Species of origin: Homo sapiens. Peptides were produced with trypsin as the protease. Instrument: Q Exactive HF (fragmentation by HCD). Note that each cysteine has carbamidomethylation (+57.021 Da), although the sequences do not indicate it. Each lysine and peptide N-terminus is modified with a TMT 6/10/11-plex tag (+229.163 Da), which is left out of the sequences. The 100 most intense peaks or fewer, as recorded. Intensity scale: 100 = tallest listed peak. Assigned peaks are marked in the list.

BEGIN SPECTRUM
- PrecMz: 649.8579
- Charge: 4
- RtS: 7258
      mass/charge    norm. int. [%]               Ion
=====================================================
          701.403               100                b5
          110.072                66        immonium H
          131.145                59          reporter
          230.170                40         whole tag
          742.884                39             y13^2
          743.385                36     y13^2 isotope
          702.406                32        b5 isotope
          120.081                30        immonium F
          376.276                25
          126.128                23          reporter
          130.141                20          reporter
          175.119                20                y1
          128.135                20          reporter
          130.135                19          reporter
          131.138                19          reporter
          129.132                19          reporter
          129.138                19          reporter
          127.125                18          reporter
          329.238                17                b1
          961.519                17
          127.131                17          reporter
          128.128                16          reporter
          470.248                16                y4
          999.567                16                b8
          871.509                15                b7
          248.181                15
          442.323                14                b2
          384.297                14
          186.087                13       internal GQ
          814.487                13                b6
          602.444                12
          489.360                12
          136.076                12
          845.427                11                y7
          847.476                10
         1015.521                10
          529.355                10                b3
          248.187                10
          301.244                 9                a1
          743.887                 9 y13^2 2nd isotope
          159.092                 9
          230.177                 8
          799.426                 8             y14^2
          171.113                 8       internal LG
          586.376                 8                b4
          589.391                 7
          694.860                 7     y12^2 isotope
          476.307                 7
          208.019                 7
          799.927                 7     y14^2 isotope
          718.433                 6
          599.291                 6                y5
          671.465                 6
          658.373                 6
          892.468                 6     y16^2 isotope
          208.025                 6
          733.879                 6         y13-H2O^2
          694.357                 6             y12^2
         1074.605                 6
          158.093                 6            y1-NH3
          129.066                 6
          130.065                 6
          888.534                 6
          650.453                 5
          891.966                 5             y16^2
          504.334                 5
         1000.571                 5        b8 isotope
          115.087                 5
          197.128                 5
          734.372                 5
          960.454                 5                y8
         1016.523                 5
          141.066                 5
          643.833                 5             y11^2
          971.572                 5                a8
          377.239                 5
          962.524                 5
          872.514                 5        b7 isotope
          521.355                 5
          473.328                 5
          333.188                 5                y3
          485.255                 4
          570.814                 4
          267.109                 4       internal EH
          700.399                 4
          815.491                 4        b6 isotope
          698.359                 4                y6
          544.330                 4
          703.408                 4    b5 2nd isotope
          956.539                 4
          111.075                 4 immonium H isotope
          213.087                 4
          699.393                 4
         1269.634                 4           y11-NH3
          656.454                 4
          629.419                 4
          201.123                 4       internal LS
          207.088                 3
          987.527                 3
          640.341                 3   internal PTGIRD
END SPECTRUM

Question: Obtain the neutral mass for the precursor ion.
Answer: Evaluating 4 × (m/z − 1.00728) gives 2595.402 Da.

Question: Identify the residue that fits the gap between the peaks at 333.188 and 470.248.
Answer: Spacing 137.060 -> histidine (H), residue mass 137.059.

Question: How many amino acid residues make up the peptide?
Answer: 22 residues.

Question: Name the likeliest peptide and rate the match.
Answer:
#1 VLSGDLGQLPTGIRDFVEHSAR (confident, 99%)
Likely interfering peptide: SVQNLANLVEFGAK (3+), giving y1 376.276, y3 504.334, b3 544.330, b4 658.373, b7 956.539